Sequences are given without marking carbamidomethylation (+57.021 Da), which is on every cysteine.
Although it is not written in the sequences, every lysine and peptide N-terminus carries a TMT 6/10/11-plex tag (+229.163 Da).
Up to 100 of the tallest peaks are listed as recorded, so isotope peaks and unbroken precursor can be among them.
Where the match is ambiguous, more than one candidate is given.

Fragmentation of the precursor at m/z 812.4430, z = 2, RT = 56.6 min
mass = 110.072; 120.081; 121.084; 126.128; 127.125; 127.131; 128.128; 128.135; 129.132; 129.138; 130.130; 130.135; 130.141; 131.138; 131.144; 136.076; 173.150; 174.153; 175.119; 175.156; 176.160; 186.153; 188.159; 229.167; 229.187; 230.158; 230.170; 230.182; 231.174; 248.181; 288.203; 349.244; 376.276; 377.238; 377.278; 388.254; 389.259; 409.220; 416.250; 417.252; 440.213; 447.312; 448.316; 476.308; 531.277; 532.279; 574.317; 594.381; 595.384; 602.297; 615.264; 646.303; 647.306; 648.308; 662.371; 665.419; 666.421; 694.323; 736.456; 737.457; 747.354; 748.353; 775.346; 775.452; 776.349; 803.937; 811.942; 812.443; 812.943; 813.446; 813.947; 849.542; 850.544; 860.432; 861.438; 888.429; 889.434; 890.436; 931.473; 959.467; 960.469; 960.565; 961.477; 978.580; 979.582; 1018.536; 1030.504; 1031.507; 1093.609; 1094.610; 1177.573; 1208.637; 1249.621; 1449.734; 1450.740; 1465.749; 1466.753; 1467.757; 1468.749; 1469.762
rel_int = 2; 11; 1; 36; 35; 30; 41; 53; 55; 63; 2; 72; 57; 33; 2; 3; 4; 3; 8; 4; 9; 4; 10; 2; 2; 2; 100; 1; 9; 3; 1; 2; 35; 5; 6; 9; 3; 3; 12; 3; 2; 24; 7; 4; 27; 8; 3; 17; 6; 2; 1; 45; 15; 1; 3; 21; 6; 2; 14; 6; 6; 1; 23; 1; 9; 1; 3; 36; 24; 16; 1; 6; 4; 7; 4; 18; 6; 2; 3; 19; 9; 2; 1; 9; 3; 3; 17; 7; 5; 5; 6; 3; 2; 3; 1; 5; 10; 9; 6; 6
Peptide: WDDELAAFAK
Match probability: 0.99
PTMs: only the fixed ones
Precursor mass error: +0.3 ppm
Cleavages seen: 9 of 9
Protein match: Peptidase inhibitor 16 (Pi16, Q9ET66)
Protein positions: 61-70
Taxon: Mus musculus
Labelled peaks: 120.081 -> immonium F | 121.084 -> immonium F iso1 | 126.128 -> reporter | 127.125 -> reporter | 127.131 -> reporter | 128.128 -> reporter | 128.135 -> reporter | 129.132 -> reporter | 129.138 -> reporter | 130.130 -> reporter | 130.135 -> reporter | 130.141 -> reporter | 131.138 -> reporter | 131.144 -> reporter | 230.170 -> whole tag | 231.174 -> whole tag iso1 | 376.276 -> y1 | 377.278 -> y1 iso1 | 388.254 -> a1 | 389.259 -> a1 iso1 | 416.250 -> b1 | 417.252 -> b1 iso1 | 447.312 -> y2 | 448.316 -> y2 iso1 | 531.277 -> b2 | 532.279 -> b2 iso1 | 594.381 -> y3 | 595.384 -> y3 iso1 | 646.303 -> b3 | 647.306 -> b3 iso1 | 648.308 -> b3 iso2 | 665.419 -> y4 | 666.421 -> y4 iso1 | 736.456 -> y5 | 737.457 -> y5 iso1 | 747.354 -> a4 | 748.353 -> a4 iso1 | 775.346 -> b4 | 776.349 -> b4 iso1 | 803.937 -> parent-17^2 | 812.443 -> parent^2 | 812.943 -> parent^2 iso1 | 813.446 -> parent^2 iso2 | 813.947 -> parent^2 iso3 | 849.542 -> y6 | 850.544 -> y6 iso1 | 860.432 -> a5 | 861.438 -> a5 iso1 | 888.429 -> b5 | 889.434 -> b5 iso1 | 890.436 -> b5 iso2 | 931.473 -> a6 | 959.467 -> b6 | 960.469 -> b6 iso1 | 960.565 -> y7-18 | 961.477 -> b6 iso2 | 978.580 -> y7 | 979.582 -> y7 iso1 | 1030.504 -> b7 | 1031.507 -> b7 iso1 | 1093.609 -> y8 | 1094.610 -> y8 iso1 | 1177.573 -> b8 | 1208.637 -> y9

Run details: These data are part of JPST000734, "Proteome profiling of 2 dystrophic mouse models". The analysed material came from Mus musculus. Conditions of this sample: strain: C57BL/6 background; material: tibialis anterior muscle; health: mixed: healthy and Duchenne muscular dystrophy models; time: 16 weeks of age; multiplexed genotypes: wild type, mdx, mdx52 (3 mice each); fraction: IEF fraction 17. For digestion, trypsin was used. Instrument: Q Exactive; fragmentation: HCD.